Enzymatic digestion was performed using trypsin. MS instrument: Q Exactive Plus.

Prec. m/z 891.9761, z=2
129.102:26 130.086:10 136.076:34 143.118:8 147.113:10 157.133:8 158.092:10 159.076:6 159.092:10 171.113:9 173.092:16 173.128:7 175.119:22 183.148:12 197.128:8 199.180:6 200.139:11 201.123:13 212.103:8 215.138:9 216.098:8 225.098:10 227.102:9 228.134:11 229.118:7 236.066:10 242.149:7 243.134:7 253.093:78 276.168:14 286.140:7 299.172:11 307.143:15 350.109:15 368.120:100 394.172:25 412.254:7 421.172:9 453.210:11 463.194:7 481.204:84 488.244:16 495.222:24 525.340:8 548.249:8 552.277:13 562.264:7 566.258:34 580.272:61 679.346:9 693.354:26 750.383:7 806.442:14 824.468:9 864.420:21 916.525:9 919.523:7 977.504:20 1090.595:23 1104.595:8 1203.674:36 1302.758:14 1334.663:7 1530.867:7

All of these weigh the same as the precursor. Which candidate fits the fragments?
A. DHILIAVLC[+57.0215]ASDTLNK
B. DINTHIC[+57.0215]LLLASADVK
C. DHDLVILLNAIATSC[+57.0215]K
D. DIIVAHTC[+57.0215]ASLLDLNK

(C)
How many b and y ions match? 3 for A, 2 for B, 21 for C and 2 for D.

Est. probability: 99%
Matched peaks:
129.102: y1-H2O
130.086: y1-NH3
147.113: y1
173.092: internal AT
200.139: internal LN-CO
201.123: internal DL-CO
225.098: a2
228.134: internal LN
229.118: internal DL
253.093: b2
299.172: internal LNA
307.143: y2
350.109: b3-H2O
368.120: b3
394.172: y3
412.254: internal LLNA
453.210: a4
463.194: b4-H2O
481.204: b4
495.222: y4
548.249: y5-H2O
552.277: a5
562.264: b5-H2O
566.258: y5
580.272: b5
679.346: y6
693.354: b6
750.383: y7
806.442: b7
864.420: y8
919.523: b8
977.504: y9
1090.595: y10
1104.595: b10
1203.674: y11
1302.758: y12
1530.867: y14